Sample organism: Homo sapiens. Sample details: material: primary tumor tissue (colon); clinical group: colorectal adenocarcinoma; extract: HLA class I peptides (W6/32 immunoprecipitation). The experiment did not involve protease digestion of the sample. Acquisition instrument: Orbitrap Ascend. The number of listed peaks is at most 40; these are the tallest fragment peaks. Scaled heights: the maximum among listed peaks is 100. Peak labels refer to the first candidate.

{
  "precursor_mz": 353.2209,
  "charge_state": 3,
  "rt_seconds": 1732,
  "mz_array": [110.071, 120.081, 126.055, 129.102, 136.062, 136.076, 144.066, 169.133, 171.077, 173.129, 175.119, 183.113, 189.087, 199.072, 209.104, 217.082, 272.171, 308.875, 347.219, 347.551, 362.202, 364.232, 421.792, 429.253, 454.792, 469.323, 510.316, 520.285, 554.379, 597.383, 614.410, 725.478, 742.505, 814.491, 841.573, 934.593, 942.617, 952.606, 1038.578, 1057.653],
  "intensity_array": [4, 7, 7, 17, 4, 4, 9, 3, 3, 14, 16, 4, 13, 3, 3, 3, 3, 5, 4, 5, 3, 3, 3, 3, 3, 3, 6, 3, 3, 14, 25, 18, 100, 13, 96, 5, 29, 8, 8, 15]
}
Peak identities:
- 175.119: y1 +R
- 614.410: y5
- 742.505: y6 +K
- 841.573: y7 +V
- 942.617: y8 +T
- 217.082: b2 +DT
- 597.383: y5-NH3
- 725.478: y6-NH3
- 199.072: b2-H2O
- 189.087: a2
- 347.219: p-H2O^3+
- 1057.653: p
- 469.323: internal KALR
Peptide call: DTVKALRVR
Confidence in the match: 99%
Modified residues: none; Elemental formula: C45H84N16O13; Theoretical neutral mass: 1056.6404 Da; Mass error: +0.5 ppm; Cleavages seen: 5 of 8; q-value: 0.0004; Protein: Monocyte differentiation antigen CD14 (CD14, P08571); Protein positions: 84-92; Organism: Homo sapiens